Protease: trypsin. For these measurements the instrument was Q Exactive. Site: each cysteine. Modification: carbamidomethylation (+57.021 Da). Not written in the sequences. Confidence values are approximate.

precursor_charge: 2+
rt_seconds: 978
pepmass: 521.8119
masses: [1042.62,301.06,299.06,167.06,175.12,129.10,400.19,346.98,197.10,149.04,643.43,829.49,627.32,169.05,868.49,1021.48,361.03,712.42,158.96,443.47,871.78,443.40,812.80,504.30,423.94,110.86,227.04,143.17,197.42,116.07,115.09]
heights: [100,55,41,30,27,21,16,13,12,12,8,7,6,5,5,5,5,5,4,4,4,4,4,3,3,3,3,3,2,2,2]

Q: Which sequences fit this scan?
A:
  GRADVQLKR: 0.98

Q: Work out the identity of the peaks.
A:
- 175.12: y1
- 643.43: y5
- 829.49: y7
- 400.19: b4
- 627.32: b6
- 868.49: b8
- 197.10: b2-NH3
- 1042.62: prec

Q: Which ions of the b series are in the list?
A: b4, b6 and b8.